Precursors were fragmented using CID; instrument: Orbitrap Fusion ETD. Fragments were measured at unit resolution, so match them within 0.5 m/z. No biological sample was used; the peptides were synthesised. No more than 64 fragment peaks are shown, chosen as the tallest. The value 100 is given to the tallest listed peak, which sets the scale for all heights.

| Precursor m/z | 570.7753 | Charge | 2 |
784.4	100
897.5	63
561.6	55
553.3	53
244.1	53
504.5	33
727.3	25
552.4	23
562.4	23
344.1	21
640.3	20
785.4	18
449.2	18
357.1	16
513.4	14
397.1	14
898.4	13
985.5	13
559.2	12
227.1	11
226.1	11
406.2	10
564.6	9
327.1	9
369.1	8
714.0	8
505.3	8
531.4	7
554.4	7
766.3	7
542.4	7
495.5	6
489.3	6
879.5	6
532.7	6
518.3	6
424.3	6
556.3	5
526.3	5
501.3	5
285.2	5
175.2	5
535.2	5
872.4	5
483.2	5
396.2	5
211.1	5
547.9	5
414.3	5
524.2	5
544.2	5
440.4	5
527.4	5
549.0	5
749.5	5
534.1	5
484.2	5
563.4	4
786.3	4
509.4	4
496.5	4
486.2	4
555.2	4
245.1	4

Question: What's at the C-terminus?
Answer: H, that is, histidine.

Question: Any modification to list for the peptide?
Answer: No.

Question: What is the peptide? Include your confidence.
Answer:
1) DQLGSSFHLH (almost certain)

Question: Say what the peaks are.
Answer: y3 = 406.2, y4 = 553.3, y5 = 640.3, y6 = 727.3, y7 = 784.4, y8 = 897.5, y8^2+ = 449.2, y9^2+ = 513.4, b2 = 244.1, b3 = 357.1, b4 = 414.3, b5 = 501.3, b8 = 872.4, b9 = 985.5, y4-H2O = 535.2, y7-H2O = 766.3, y8-H2O = 879.5, b2-H2O = 226.1, b2-NH3 = 227.1, b4-H2O = 396.2, b4-NH3 = 397.1, b5-H2O = 483.2, precursor-H2O^2+ = 561.6, y4 isotope = 554.4, y7 isotope = 785.4, y8 isotope = 898.4

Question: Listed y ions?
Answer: y3, y4, y5, y6, y7, y8 and y9.

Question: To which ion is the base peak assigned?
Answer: m/z 784.4, ion y7, the last 7 residues (GSSFHLH), charge 1+.